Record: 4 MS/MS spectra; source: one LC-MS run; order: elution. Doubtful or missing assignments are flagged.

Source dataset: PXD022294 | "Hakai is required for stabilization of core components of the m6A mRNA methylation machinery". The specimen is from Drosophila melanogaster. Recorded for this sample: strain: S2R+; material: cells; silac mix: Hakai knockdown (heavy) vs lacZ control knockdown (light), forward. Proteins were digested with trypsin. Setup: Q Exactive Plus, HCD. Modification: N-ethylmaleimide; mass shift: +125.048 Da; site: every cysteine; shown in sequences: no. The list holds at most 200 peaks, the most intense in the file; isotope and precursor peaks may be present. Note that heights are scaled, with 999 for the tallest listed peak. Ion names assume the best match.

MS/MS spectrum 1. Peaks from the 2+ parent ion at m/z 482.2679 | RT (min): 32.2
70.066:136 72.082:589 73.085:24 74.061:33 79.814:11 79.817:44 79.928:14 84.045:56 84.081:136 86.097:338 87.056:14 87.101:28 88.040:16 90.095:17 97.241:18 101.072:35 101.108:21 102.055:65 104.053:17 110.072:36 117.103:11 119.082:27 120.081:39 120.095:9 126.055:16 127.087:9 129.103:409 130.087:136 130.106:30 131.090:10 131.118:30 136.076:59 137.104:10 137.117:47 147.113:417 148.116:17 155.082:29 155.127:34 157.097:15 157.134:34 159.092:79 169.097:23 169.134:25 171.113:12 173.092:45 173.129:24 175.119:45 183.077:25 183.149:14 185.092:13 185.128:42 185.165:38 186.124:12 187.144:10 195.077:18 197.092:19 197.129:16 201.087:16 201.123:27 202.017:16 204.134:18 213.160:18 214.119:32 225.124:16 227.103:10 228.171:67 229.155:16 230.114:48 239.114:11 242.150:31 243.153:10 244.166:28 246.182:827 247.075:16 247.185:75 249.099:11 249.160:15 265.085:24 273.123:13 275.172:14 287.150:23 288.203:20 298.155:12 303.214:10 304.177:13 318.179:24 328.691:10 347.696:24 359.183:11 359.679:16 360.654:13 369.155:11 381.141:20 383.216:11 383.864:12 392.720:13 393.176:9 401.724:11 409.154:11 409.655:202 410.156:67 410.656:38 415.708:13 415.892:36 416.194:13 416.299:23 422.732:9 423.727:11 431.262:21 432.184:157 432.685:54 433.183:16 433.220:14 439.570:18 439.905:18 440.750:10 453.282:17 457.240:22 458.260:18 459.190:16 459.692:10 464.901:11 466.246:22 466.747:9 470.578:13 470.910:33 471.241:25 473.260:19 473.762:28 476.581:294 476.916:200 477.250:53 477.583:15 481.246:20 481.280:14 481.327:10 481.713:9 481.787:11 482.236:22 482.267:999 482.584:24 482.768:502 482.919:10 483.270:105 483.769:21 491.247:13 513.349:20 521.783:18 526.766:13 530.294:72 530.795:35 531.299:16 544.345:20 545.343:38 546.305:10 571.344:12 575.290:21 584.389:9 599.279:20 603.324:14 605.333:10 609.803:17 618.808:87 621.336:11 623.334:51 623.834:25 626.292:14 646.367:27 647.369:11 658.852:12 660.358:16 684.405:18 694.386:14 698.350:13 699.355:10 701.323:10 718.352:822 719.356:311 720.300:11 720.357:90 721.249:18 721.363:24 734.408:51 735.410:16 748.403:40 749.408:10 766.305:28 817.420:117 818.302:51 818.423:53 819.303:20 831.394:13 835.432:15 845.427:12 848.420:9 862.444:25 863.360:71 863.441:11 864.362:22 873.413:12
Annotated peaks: 72.082 (V immonium); 73.085 (V immonium M+1); 84.045 (E-H2O immonium); 84.081 (K-NH3 immonium); 86.097 (L/I immonium); 87.101 (L/I immonium M+1); 88.040 (D immonium); 101.108 (K immonium); 102.055 (E immonium); 120.081 (F immonium); 129.103 (y1-H2O); 130.087 (y1-NH3); 130.106 (y1-H2O M+1); 131.090 (y1-NH3 M+1); 147.113 (y1); 148.116 (y1 M+1); 171.113 (internal IG); 228.171 (y2-H2O); 229.155 (y2-NH3); 246.182 (y2); 247.185 (y2 M+1); 287.150 (b2-NH3); 304.177 (b2); 359.679 (b6^2); 416.194 (b3-NH3); 433.220 (b3); 473.260 (prec-H2O^2); 482.267 (prec^2); 482.768 (prec^2 M+1); 483.270 (prec^2 M+2); 483.769 (prec^2 M+3); 546.305 (b4); 603.324 (b5); 660.358 (y6); 701.323 (b6-NH3); 718.352 (b6); 719.356 (b6 M+1); 720.357 (b6 M+2); 721.363 (b6 M+3); 817.420 (b7); 818.423 (b7 M+1)
What it could be:
  FREIGDVK, probability 0.55

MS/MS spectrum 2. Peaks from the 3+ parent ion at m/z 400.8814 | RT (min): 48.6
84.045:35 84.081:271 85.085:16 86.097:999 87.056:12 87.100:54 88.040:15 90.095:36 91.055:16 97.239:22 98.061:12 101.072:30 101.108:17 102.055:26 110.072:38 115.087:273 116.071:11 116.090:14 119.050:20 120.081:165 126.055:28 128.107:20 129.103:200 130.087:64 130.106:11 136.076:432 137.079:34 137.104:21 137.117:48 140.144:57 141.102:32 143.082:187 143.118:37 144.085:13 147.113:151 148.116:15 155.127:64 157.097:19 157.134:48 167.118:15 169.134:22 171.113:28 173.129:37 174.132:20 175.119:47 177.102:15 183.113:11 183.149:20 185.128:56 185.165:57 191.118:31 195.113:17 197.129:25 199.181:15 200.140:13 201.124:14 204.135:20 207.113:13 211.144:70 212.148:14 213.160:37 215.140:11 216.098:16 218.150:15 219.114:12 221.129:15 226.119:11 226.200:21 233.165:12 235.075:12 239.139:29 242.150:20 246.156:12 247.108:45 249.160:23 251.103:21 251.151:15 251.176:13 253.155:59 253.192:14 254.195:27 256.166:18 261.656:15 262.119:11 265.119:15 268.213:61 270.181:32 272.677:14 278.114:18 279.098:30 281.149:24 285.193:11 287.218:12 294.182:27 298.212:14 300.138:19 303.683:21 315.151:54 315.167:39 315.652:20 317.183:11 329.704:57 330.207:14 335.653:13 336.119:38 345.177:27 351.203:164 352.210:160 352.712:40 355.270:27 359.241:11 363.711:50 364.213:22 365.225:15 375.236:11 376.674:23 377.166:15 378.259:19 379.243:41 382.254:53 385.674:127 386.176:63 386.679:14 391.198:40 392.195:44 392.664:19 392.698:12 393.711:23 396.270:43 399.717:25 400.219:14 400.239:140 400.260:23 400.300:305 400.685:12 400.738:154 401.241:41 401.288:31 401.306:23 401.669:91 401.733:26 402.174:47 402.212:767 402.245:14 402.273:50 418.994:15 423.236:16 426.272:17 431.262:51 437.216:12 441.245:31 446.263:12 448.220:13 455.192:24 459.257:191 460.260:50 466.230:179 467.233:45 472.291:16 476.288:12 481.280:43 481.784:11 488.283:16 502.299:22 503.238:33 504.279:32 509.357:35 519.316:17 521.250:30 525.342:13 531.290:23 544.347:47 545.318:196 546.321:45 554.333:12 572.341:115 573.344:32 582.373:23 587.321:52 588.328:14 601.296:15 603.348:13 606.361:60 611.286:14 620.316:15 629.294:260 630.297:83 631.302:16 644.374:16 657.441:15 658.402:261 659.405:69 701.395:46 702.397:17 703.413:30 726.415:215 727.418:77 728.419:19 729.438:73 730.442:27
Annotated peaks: 84.081 (K-NH3 immonium); 85.085 (K-NH3 immonium M+1); 86.097 (L/I immonium); 87.100 (L/I immonium M+1); 88.040 (D immonium); 101.108 (a1); 120.081 (F immonium); 129.103 (y1-H2O); 130.087 (y1-NH3); 130.106 (y1-H2O M+1); 136.076 (Y immonium); 137.079 (Y immonium M+1); 143.118 (internal GI-CO); 147.113 (y1); 148.116 (y1 M+1); 171.113 (internal GI); 211.144 (b2-NH3); 212.148 (b2-NH3 M+1); 221.129 (b5-H2O^2); 251.103 (internal YD-CO); 279.098 (internal YD); 294.182 (y2); 315.151 (y5^2); 315.652 (y5^2 M+1); 336.119 (internal YDG); 345.177 (internal SSGI); 351.203 (y3); 391.198 (y7-H2O^2); 431.262 (a5); 441.245 (b5-H2O); 448.220 (y4-H2O); 459.257 (b5); 460.260 (b5 M+1); 466.230 (y4); 467.233 (y4 M+1); 544.347 (a6); 554.333 (b6-H2O); 572.341 (b6); 573.344 (b6 M+1); 611.286 (y5-H2O); 629.294 (y5); 630.297 (y5 M+1); 631.302 (y5 M+2)
What it could be:
  KVSSGIYDGFK, probability 0.99
Theoretical neutral mass: 1199.6186 Da
Backbone bonds with an ion: 6 of 10
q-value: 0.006

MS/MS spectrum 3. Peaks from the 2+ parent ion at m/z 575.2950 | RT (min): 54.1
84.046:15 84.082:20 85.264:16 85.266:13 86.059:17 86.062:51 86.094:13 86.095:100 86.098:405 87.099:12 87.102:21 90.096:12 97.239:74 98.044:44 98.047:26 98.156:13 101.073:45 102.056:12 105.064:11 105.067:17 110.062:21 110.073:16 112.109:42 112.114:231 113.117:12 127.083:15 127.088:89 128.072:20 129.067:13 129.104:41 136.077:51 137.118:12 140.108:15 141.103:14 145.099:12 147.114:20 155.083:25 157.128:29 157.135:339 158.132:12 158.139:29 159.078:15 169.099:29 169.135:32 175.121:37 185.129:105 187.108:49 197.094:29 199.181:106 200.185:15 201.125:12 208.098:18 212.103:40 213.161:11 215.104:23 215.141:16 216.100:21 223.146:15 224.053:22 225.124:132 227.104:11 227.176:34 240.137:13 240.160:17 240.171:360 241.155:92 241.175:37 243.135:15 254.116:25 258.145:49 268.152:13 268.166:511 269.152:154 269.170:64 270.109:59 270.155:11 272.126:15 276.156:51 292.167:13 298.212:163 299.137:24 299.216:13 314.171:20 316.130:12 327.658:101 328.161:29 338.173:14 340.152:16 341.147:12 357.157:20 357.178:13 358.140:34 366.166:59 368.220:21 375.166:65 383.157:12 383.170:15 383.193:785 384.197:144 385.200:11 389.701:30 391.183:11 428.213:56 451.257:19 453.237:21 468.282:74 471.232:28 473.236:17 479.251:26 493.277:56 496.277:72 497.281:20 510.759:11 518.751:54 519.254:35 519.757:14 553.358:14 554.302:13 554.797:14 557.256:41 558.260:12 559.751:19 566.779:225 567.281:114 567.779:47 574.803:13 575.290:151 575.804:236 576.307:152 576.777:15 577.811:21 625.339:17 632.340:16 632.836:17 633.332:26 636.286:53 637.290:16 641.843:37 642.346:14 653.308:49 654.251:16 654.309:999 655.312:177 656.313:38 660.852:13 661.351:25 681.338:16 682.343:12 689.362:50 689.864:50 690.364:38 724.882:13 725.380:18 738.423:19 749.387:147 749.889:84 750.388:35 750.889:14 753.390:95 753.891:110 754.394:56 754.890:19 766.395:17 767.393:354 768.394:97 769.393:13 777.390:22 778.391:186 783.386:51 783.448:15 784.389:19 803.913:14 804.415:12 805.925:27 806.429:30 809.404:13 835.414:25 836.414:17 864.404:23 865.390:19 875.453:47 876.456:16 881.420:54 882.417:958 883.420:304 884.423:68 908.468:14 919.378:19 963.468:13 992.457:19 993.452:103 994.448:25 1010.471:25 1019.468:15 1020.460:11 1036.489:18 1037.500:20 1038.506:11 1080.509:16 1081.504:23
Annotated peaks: 84.046 (E-H2O immonium); 84.082 (K-NH3 immonium); 86.095 (L/I immonium); 87.099 (L/I immonium M+1); 101.073 (Q immonium); 102.056 (E immonium); 129.104 (y1-H2O); 147.114 (y1); 240.171 (a3); 241.175 (a3 M+1); 268.166 (b3); 269.170 (b3 M+1); 479.251 (y4-NH3); 496.277 (y4); 497.281 (y4 M+1); 518.751 (y9^2); 519.254 (y9^2 M+1); 519.757 (y9^2 M+2); 566.779 (prec-NH3^2); 567.281 (prec-NH3^2 M+1); 567.779 (prec-NH3^2 M+2); 575.290 (prec^2); 654.309 (b6); 655.312 (b6 M+1); 656.313 (b6 M+2); 753.390 (y6); 754.394 (y6 M+1); 864.404 (y7-H2O); 865.390 (y7-NH3); 882.417 (y7); 883.420 (y7 M+1); 884.423 (y7 M+2); 1019.468 (y9-NH3); 1036.489 (y9); 1037.500 (y9 M+1); 1038.506 (y9 M+2)
What it could be:
  IGPEEQTTFK, probability 0.75

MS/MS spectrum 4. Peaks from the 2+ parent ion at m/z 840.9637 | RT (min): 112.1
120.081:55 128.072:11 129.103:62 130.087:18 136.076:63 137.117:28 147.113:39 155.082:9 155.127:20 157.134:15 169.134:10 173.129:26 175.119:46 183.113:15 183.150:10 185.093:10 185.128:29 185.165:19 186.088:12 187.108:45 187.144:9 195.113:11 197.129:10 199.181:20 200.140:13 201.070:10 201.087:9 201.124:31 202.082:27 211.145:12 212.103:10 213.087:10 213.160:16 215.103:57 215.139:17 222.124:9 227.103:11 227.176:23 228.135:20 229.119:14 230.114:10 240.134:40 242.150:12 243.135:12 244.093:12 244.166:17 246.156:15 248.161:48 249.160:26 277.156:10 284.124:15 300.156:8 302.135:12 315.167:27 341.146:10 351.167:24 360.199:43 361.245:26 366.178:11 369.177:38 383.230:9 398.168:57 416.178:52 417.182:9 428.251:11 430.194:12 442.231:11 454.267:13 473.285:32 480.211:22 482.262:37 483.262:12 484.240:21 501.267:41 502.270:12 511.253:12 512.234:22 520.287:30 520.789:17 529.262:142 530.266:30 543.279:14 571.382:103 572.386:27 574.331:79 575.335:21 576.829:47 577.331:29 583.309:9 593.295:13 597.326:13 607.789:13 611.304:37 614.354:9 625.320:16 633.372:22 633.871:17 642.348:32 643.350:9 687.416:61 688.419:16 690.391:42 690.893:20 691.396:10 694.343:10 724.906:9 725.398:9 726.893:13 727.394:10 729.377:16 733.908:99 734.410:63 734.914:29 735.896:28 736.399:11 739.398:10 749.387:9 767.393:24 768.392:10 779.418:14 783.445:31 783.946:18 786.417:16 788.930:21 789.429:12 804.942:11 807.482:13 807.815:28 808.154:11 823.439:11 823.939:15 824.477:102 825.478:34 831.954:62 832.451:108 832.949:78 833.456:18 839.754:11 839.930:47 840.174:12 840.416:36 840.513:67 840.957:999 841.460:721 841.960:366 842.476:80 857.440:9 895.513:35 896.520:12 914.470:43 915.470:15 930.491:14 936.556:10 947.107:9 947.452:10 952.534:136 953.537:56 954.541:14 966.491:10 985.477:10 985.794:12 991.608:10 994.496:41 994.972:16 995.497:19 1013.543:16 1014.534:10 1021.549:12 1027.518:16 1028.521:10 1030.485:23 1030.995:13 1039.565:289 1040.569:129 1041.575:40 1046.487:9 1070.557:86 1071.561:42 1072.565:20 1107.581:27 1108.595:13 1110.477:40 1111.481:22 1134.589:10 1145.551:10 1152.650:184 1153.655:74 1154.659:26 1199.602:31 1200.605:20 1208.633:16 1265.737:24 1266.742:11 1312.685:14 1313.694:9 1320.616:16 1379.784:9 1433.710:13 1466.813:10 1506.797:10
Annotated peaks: 173.129 (internal LS-CO); 175.119 (y1); 183.113 (internal LS-H2O); 186.088 (internal NA); 187.108 (a2); 187.144 (internal LT-CO); 197.129 (internal LT-H2O); 199.181 (internal LL-CO); 200.140 (internal NL-CO); 201.124 (internal LS); 202.082 (internal SN); 215.103 (b2); 215.139 (internal LT); 227.176 (internal LL); 228.135 (internal NL); 246.156 (y2); 284.124 (b3-H2O); 302.135 (b3); 315.167 (internal SNL); 360.199 (y3); 398.168 (b4-H2O); 416.178 (b4); 417.182 (b4 M+1); 428.251 (internal SNLL); 473.285 (y4); 501.267 (a5); 502.270 (a5 M+1); 511.253 (b5-H2O); 512.234 (b5-NH3); 520.287 (y10^2); 520.789 (y10^2 M+1); 529.262 (b5); 530.266 (b5 M+1); 574.331 (y5); 575.335 (y5 M+1); 576.829 (y11^2); 577.331 (y11^2 M+1); 614.354 (a6); 625.320 (b6-NH3); 633.372 (y12^2); 633.871 (y12^2 M+1); 642.348 (b6); 643.350 (b6 M+1); 687.416 (y6); 688.419 (y6 M+1); 690.391 (y13^2); 690.893 (y13^2 M+1); 691.396 (y13^2 M+2); 724.906 (y14-H2O^2); 725.398 (y14-NH3^2); 729.377 (b7); 733.908 (y14^2); 734.410 (y14^2 M+1); 734.914 (y14^2 M+2); 783.445 (y15^2); 783.946 (y15^2 M+1); 824.477 (y7); 825.478 (y7 M+1); 831.954 (prec-H2O^2); 832.451 (prec-NH3^2); 832.949 (prec-NH3^2 M+1); 833.456 (prec-NH3^2 M+2); 840.957 (prec^2); 841.460 (prec^2 M+1); 841.960 (prec^2 M+2); 857.440 (b9); 895.513 (y8); 896.520 (y8 M+1); 952.534 (y9); 953.537 (y9 M+1); 954.541 (y9 M+2); 994.496 (b10); 995.497 (b10 M+1); 1021.549 (y10-H2O); 1039.565 (y10); 1040.569 (y10 M+1); 1041.575 (y10 M+2); 1107.581 (b11); 1152.650 (y11); 1153.655 (y11 M+1); 1154.659 (y11 M+2); 1208.633 (b12); 1265.737 (y12); 1266.742 (y12 M+1); 1379.784 (y13); 1466.813 (y14); 1506.797 (b15)
What it could be:
  DVSNLLSGAHLTINAR, probability 0.90
Theoretical neutral mass: 1679.8955 Da
Backbone bonds with an ion: 15 of 15
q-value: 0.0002